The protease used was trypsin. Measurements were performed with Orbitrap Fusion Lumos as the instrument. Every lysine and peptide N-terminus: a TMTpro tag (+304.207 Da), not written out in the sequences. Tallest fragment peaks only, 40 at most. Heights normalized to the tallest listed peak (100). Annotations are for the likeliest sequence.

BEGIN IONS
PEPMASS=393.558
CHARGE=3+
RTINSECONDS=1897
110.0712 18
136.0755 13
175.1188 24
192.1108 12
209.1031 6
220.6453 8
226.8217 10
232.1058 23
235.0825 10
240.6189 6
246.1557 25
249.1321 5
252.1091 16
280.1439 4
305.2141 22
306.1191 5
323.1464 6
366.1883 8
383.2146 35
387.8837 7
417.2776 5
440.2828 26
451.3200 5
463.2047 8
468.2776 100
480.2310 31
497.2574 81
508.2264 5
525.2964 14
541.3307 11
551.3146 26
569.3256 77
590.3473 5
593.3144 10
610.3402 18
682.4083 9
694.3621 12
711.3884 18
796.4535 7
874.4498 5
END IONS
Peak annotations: 175.12 is y1 +R, 246.16 is y2 +A, 383.21 is y3 +H, 192.11 is y3^2, 497.26 is y4 +N, 249.13 is y4^2, 610.34 is y5 +I, 711.39 is y6 +T, 468.28 is b1 +Y, 569.33 is b2 +T, 682.41 is b3 +I, 796.45 is b4 +N, 366.19 is y3-17, 480.23 is y4-17, 240.62 is y4-17^2, 593.31 is y5-17, 694.36 is y6-17, 551.31 is b2-18, 440.28 is a1, 541.33 is a2, 387.88 is p-17^3, 209.10 is internal-HA, 252.11 is internal-NH, 323.15 is internal-NHA, 110.07 is imm. H, 136.08 is imm. Y, 305.21 is intact tag
Putative peptide: YTINHAR [near certain]
PTMs: only the fixed ones
Formula: C46[13C]7H84N14[15N]2O14
Calculated monoisotopic mass: 1177.6528 Da
Share of listed intensity explained: 85%
Backbone bonds with an ion: 6 of 6
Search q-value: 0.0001
Stretches of unproven order: none